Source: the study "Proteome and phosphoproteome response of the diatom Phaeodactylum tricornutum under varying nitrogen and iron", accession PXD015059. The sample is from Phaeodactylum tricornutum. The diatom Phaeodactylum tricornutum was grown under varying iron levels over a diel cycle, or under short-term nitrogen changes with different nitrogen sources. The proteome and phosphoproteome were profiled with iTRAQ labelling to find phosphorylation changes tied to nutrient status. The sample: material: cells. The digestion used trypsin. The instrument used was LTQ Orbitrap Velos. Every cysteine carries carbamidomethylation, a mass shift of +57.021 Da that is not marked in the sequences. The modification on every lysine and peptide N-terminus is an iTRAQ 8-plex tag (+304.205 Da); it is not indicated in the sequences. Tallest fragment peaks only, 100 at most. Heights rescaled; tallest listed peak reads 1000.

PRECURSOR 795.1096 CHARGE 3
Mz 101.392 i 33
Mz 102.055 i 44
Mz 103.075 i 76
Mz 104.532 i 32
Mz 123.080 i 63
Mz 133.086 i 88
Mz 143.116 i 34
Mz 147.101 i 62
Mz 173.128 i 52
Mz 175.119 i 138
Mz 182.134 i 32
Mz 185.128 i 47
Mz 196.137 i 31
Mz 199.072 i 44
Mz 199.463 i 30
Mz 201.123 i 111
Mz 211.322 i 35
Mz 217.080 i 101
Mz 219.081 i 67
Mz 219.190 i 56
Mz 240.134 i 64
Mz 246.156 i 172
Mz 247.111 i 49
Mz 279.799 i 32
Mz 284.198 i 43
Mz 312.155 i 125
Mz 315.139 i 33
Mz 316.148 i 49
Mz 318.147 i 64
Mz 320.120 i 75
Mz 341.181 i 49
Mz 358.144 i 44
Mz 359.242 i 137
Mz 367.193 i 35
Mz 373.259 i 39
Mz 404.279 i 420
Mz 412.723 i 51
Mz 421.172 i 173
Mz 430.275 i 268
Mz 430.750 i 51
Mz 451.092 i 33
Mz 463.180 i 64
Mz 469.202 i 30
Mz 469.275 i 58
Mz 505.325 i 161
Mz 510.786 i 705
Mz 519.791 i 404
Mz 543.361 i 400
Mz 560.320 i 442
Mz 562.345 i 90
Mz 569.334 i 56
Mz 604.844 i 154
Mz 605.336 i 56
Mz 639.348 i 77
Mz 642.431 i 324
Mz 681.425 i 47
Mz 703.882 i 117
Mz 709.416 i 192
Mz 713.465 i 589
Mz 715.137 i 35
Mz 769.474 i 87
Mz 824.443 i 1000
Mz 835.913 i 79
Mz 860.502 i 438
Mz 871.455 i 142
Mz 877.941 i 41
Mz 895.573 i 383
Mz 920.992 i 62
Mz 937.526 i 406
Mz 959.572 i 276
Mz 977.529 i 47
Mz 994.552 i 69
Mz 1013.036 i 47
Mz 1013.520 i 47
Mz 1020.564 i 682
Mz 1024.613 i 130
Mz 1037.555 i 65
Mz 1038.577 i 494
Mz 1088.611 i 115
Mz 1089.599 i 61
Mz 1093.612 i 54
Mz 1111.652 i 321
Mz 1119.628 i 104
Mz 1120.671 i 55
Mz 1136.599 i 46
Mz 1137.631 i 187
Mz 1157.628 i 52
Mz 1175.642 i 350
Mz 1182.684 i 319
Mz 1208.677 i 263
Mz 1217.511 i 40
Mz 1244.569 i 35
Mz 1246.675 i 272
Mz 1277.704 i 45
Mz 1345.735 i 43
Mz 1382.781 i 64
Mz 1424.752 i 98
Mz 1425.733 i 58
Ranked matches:
* VTGFDITVASEVM(+15.99)AVLALAR	0.99
Formula: C99[13C]7H179N26[15N]O32S; Calculated monoisotopic mass: 2382.3135 Da; Bonds covered: 19 of 19; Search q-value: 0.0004; Organism: Phaeodactylum tricornutum; Measured neutral mass: 2382.307 Da; Order taken from the database: none
Matched peaks: {"imm. E": 102.055, "int. TV-CO": 173.128, "y1+": 175.119, "int. LA": 185.128, "int. SE-H2O": 199.072, "int. TV": 201.123, "int. SE": 217.080, "int. M(+15.99)A": 219.081, "y2+": 246.156, "int. VM(+15.99)": 247.111, "int. AVL": 284.198, "int. SEV": 316.148, "int. VM(+15.99)A": 318.147, "y3+": 359.242, "b1+": 404.279, "int. TGFD": 421.172, "y4+": 430.275, "y8++": 430.750, "b2+": 505.325, "y5+": 543.361, "b3+": 562.345, "y6+": 642.431, "a4+": 681.425, "b4+": 709.416, "y7+": 713.465, "b5+": 824.443, "y8+": 860.502, "y9-CH4SO+": 895.573, "b6+": 937.526, "y9+": 959.572, "b7-H2O+": 1020.564, "y10-CH4SO+": 1024.613, "b7+": 1038.577, "y10+": 1088.611, "b8-H2O+": 1119.628, "b8+": 1137.631, "y11-H2O+": 1157.628, "y11+": 1175.642, "y12-CH4SO+": 1182.684, "b9+": 1208.677, "y12+": 1246.675, "b10-H2O+": 1277.704, "y13+": 1345.735, "b11+": 1424.752}